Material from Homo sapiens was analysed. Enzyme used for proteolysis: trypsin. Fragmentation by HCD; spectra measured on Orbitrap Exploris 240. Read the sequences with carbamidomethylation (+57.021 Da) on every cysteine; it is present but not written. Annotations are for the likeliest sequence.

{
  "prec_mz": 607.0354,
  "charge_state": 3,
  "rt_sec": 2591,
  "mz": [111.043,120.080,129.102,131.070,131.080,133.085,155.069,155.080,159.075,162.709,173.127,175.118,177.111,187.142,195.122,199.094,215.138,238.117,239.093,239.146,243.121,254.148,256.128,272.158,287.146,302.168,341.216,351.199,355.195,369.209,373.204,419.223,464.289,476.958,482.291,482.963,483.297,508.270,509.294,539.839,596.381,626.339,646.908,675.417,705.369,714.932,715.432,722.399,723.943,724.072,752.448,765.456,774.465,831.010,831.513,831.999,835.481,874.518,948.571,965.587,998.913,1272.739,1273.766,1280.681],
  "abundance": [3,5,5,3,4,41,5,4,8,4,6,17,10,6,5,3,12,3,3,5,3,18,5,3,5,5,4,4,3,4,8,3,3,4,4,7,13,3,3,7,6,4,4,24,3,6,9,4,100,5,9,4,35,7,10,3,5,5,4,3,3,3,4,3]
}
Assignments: [(175.118, "y_1"), (626.339, "y_5"), (965.587, "y_8"), (483.297, "y_8^2+"), (539.839, "y_9^2+"), (596.381, "y_10^2+"), (646.908, "y_11^2+"), (675.417, "y_12^2+"), (723.943, "y_13^2+"), (774.465, "y_14^2+"), (831.010, "y_15^2+"), (874.518, "y_16^2+"), (159.075, "b_2"), (272.158, "b_3"), (373.204, "b_4"), (508.270, "y_4-NH3"), (722.399, "y_6-NH3"), (835.481, "y_7-NH3"), (948.571, "y_8-NH3"), (714.932, "y_13-H2O^2+"), (715.432, "y_13-NH3^2+"), (765.456, "y_14-H2O^2+"), (254.148, "b_3-H2O"), (355.195, "b_4-H2O"), (131.080, "a_2"), (155.080, "int. PG"), (187.142, "int. IT-CO"), (215.138, "int. IT"), (238.117, "int. TPG-H2O"), (256.128, "int. TPG"), (302.168, "int. SIT"), (369.209, "int. ITPG"), (482.291, "int. PGTIL"), (831.513, "y_15^2+ 13C")]
Call: ASITPGTILIILTGRHR
Confidence in the match: firm
Mods: none
Intensity explained: 68%
Backbone bonds with an ion: 11 of 16